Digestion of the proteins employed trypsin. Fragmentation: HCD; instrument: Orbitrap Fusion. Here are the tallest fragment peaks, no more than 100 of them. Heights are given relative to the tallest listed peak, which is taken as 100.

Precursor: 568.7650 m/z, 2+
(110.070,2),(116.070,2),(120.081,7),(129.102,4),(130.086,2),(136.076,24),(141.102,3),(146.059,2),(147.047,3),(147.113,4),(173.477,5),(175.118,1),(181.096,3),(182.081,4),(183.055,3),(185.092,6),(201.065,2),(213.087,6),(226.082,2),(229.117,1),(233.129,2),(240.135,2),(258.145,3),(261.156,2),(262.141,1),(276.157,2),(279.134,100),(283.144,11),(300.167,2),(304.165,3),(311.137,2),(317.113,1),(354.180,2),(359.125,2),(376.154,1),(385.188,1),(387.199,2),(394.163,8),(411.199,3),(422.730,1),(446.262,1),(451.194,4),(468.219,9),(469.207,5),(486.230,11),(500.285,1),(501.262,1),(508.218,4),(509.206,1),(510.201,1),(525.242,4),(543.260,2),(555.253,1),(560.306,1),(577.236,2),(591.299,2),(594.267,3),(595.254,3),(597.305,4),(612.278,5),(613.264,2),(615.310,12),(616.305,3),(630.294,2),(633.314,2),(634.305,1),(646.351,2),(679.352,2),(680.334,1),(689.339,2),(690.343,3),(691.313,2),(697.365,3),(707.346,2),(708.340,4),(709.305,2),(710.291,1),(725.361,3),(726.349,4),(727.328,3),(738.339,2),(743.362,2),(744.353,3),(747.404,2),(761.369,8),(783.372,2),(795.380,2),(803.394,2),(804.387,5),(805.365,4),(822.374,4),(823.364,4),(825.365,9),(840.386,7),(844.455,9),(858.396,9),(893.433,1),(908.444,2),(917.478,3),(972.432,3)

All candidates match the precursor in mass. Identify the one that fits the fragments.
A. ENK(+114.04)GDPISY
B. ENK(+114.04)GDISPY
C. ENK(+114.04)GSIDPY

Candidate C: ENK(+114.04)GSIDPY.

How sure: 99%
Marked peaks:
182.081,y1
279.134,y2
394.163,y3
594.267,y5
893.433,y7
486.230,b3
543.260,b4
630.294,b5
743.362,b6
858.396,b7
376.154,y3-H2O
226.082,b2-H2O
468.219,b3-H2O
469.207,b3-NH3
525.242,b4-H2O
612.278,b5-H2O
613.264,b5-NH3
725.361,b6-H2O
726.349,b6-NH3
840.386,b7-H2O
185.092,internal DP-CO
213.087,internal DP
229.117,internal ID
240.135,internal GSI-H2O
258.145,internal GSI
300.167,internal K(+114.04)G
387.199,internal K(+114.04)GS
500.285,internal K(+114.04)GSI
136.076,imm Y